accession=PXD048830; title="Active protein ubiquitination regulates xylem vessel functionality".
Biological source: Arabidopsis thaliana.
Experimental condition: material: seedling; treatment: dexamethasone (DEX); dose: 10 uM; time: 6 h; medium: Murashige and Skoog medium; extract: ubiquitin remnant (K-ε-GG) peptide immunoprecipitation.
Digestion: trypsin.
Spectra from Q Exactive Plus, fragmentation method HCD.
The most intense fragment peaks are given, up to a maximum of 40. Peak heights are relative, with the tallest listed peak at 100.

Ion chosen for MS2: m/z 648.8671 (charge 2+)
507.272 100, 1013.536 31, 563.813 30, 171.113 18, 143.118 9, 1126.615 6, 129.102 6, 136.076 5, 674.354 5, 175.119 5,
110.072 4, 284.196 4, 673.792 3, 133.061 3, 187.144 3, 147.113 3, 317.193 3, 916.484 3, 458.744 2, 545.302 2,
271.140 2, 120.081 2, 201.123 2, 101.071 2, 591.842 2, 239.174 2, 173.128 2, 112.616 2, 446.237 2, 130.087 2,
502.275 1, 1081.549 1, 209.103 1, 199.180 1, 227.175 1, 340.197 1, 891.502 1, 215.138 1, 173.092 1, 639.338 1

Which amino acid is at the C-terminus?
It is arginine (R).

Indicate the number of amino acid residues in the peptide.
11 residues in total.

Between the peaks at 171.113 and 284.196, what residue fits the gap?
They sit 113.083 apart, and that matches leucine or isoleucine (L/I) (residue mass 113.084).

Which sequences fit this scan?
AVLPK(gg)EVEAAR (high, 99%)

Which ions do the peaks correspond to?
507.272 = y8 2+ | 1013.536 = y8 | 563.813 = y9 2+ | 171.113 = b2 | 143.118 = a2 | 1126.615 = y9 | 175.119 = y1 | 284.196 = b3 | 317.193 = y3 | 916.484 = y7 | 458.744 = y7 2+ | 545.302 = y5 | 446.237 = y4 | 340.197 = int(PK(gg))

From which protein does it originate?
Phenylalanine ammonia-lyase 2 (PAL2, P45724), residues 629 to 639 (shared; other genes: 4).

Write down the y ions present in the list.
y1, y3, y4, y5, y7, y8 and y9.

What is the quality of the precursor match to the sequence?
The expected m/z is 648.8672, making the error -0.1 ppm.